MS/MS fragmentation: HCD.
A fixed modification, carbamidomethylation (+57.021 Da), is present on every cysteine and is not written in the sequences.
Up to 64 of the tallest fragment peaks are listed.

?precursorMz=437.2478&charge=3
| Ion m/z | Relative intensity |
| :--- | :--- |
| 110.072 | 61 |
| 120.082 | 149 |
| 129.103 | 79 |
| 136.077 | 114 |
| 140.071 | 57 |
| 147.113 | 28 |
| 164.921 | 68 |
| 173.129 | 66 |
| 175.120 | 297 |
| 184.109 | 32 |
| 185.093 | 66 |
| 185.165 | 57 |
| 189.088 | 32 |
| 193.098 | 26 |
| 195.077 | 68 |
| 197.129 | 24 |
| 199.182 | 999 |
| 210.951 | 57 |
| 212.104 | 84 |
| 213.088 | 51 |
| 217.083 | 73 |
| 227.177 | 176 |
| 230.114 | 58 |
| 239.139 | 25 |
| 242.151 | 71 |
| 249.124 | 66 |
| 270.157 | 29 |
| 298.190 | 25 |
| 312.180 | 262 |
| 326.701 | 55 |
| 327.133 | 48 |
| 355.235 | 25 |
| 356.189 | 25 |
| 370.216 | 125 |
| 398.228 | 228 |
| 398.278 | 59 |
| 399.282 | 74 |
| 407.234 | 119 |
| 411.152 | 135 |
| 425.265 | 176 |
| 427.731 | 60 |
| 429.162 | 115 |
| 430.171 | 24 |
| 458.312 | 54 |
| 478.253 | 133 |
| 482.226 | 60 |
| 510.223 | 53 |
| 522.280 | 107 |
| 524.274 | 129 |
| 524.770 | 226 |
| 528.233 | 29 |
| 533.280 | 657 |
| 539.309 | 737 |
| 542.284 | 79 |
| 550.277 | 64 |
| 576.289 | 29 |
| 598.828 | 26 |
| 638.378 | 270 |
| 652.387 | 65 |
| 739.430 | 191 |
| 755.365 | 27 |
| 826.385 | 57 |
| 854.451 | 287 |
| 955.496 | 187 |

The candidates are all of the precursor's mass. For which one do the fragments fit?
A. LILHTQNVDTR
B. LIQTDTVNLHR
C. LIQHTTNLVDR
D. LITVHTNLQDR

Candidate B: LIQTDTVNLHR.

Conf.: almost certain
Marked peaks: {"y1": 175.120, "y2": 312.180, "y3": 425.265, "y4": 539.309, "y4^2": 270.157, "y5": 638.378, "y6": 739.430, "y6^2": 370.216, "y7": 854.451, "y7^2": 427.731, "y8": 955.496, "y8^2": 478.253, "y9^2": 542.284, "y10^2": 598.828, "b2": 227.177, "b3": 355.235, "y4-NH3": 522.280, "y9-H2O^2": 533.280, "a2": 199.182, "internal TD-CO": 189.088, "internal QT-H2O": 212.104, "internal TD": 217.083, "internal QT": 230.114, "internal IQ": 242.151, "imm. H": 110.072}